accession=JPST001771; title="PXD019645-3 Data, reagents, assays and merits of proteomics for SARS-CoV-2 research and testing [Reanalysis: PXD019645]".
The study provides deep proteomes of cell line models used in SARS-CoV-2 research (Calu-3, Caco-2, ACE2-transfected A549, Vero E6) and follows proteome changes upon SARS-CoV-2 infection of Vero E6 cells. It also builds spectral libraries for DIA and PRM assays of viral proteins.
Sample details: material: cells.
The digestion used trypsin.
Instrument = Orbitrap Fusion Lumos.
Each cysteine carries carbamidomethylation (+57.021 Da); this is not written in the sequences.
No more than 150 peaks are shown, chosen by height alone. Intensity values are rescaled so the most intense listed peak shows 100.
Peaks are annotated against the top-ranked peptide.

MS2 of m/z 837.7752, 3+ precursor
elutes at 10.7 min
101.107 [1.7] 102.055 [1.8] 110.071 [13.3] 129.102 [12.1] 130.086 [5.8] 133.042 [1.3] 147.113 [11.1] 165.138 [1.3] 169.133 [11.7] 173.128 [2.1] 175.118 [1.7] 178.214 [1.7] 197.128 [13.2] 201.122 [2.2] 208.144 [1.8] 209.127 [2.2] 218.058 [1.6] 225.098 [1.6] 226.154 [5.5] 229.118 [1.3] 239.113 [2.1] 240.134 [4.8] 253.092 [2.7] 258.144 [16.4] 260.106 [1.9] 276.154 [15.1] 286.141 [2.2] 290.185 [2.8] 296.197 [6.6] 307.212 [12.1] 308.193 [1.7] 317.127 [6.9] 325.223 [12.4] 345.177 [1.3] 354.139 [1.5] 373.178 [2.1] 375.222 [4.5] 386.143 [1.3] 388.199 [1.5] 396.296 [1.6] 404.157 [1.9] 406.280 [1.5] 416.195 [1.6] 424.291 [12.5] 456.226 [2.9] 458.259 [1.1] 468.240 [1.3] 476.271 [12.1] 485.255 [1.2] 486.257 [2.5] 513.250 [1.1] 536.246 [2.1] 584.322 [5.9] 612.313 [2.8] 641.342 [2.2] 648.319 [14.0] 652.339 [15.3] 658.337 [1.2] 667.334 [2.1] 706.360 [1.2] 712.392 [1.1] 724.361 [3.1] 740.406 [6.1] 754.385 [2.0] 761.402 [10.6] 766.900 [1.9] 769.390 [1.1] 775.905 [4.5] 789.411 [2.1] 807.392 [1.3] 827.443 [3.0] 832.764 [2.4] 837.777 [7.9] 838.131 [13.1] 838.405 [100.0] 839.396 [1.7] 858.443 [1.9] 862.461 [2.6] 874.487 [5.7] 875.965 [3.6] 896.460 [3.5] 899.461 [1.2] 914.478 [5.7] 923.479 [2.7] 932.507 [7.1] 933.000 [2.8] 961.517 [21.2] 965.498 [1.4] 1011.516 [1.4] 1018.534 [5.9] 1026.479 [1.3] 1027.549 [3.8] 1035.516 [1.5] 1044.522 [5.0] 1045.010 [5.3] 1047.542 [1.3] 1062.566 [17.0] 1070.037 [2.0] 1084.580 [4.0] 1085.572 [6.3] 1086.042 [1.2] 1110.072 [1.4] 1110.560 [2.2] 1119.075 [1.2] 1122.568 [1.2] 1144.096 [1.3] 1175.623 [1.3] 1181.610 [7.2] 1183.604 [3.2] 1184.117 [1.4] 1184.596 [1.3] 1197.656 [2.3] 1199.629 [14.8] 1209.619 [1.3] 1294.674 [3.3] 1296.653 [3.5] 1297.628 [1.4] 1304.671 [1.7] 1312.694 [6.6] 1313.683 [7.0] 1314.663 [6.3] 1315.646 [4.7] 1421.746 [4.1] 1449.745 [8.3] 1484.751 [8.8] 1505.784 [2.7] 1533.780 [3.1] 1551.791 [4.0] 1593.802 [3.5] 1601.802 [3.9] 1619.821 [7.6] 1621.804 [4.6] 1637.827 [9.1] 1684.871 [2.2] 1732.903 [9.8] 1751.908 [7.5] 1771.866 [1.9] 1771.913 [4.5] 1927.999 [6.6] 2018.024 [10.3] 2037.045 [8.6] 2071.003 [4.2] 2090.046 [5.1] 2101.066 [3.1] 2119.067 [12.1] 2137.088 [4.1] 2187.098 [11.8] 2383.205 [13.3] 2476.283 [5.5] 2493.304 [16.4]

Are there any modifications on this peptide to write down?
Modifications to report: none.

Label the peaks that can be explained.
101.107 -> a1; 102.055 -> imm(E); 110.071 -> imm(H); 129.102 -> y1-H2O; 130.086 -> y1-NH3; 133.042 -> imm(C(cam)); 147.113 -> y1; 169.133 -> int. PV-CO; 173.128 -> int. SL-CO; 197.128 -> int. PV; 201.122 -> int. SL; 208.144 -> b2-H2O; 209.127 -> b2-NH3; 218.058 -> int. CG; 225.098 -> int. DH-CO; 226.154 -> b2; 229.118 -> int. ID; 239.113 -> int. HT; 253.092 -> int. DH; 258.144 -> y2-H2O; 260.106 -> int. VC; 276.154 -> y2; 286.141 -> int. GID; 296.197 -> int. PVV; 307.212 -> b3-H2O; 308.193 -> b3-NH3; 317.127 -> int. VCG; 325.223 -> b3; 345.177 -> int. SSLG; 354.139 -> int. DHT; 375.222 -> y3; 396.296 -> a4; 404.157 -> int. CGVS; 406.280 -> b4-H2O; 416.195 -> int. VVCG; 424.291 -> b4; 456.226 -> int. PVVC; 458.259 -> y4-H2O; 476.271 -> y4; 513.250 -> int. PVVCG; 584.322 -> b5; 612.313 -> int. PVVCGV; 641.342 -> b6; 648.319 -> y6; 740.406 -> b7; 761.402 -> y7; 766.900 -> b15-H2O^2; 775.905 -> b15^2; 827.443 -> b8; 837.777 -> parent^3; 874.487 -> y8; 875.965 -> b17^2; 896.460 -> b9-H2O; 914.478 -> b9; 932.507 -> b18^2; 933.000 -> b18^2 M+1; 961.517 -> y9; 1018.534 -> b20^2; 1027.549 -> b10; 1035.516 -> y20-H2O^2; 1044.522 -> y20^2; 1062.566 -> y10; 1084.580 -> b11; 1110.072 -> b22-NH3^2; 1181.610 -> y11-H2O; 1183.604 -> y23-NH3^2; 1197.656 -> b12; 1199.629 -> y11; 1294.674 -> b13-H2O; 1296.653 -> y12-H2O; 1297.628 -> y12-NH3; 1312.694 -> b13; 1314.663 -> y12; 1421.746 -> a14; 1449.745 -> b14; 1484.751 -> y14; 1533.780 -> b15-NH3; 1619.821 -> b16-H2O; 1637.827 -> b16; 1684.871 -> y16; 1732.903 -> b17-H2O; 1771.913 -> y17; 1927.999 -> y19; 2018.024 -> b20-H2O; 2071.003 -> y20-NH3; 2119.067 -> b21-H2O; 2137.088 -> b21; 2187.098 -> y21; 2383.205 -> y23

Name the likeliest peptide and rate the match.
KPVVCGVSSLGIDHTSLLGDTVEK, very strong